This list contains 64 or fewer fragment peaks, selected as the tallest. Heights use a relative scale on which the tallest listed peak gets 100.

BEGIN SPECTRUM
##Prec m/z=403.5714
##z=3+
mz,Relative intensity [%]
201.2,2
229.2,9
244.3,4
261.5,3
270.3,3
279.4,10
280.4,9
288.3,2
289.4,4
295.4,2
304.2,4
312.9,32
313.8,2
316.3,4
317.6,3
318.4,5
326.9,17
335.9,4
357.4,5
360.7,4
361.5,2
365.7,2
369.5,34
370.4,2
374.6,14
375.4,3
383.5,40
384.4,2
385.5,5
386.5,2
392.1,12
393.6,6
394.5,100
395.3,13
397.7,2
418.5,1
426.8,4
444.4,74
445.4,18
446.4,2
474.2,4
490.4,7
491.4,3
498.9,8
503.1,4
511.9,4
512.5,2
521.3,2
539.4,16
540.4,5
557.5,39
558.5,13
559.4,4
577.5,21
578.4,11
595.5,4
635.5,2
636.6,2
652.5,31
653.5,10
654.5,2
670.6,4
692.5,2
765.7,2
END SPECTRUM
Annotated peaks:
  244.3 y2
  357.4 y3
  444.4 y4
  557.5 y5
  279.4 y5^2+
  670.6 y6
  511.9 y9^2+
  539.4 b5
  652.5 b6
  765.7 b7
  383.5 b7^2+
  326.9 b6^2+ or y6-H2O^2+
  445.4 y4 isotope
  540.4 b5 isotope
  558.5 y5 isotope
  653.5 b6 isotope
Assignment: SVHSQILSLPK, probability 0.99
Modifications: none
Elemental formula: C54H93N15O16
Calculated monoisotopic mass: 1207.6925 Da
Explained intensity: 44%
Cleavages seen: 6 of 10
Precursor neutral mass: 1207.692 Da

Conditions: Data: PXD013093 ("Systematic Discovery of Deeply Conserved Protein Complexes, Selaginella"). The biological material was derived from Selaginella moellendorffii. Sample details: run type: fraction series; material: green tissue; extract: native protein extract, size exclusion chromatography; fraction: SEC fraction 26. Protease used: trypsin. Spectra from Orbitrap Fusion Lumos. The fragment scans are low resolution (about ±0.5 m/z).